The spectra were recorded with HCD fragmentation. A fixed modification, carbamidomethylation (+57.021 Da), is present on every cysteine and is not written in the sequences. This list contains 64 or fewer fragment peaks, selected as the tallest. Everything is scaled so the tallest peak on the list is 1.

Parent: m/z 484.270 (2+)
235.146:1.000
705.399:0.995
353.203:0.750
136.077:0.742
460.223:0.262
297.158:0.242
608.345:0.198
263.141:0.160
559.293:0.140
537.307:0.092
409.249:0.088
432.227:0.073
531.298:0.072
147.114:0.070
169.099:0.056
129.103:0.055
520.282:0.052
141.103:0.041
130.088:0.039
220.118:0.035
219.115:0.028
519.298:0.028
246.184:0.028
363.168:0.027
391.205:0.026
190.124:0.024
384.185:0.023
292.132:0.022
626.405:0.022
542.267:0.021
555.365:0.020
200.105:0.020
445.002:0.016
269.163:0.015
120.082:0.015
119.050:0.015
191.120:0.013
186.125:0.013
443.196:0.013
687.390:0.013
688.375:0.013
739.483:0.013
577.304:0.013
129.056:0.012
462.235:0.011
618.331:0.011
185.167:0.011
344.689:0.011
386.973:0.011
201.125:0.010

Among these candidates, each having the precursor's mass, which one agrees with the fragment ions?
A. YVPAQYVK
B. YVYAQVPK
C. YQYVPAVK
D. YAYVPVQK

The answer is YVPAQYVK, option A. In terms of matched b and y ions, the counts are 9 for A, 4 for B, 3 for C and 1 for D.

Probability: 99%
Fragment matches: 147.114 is y1 +K | 246.184 is y2 +V | 409.249 is y3 +Y | 537.307 is y4 +Q | 608.345 is y5 +A | 705.399 is y6 +P | 353.203 is y6++ | 263.141 is b2 +YV | 559.293 is b5 +PAQ | 129.103 is y1-H2O | 130.088 is y1-NH3 | 519.298 is y4-H2O | 520.282 is y4-NH3 | 688.375 is y6-NH3 | 344.689 is y6-NH3++ | 542.267 is b5-NH3 | 235.146 is a2 | 531.298 is a5 | 141.103 is int PA-CO | 169.099 is int PA | 200.105 is int AQ | 292.132 is int QY | 297.158 is int PAQ | 363.168 is int AQY | 460.223 is int PAQY | 462.235 is int AQYV | 136.077 is immonium Y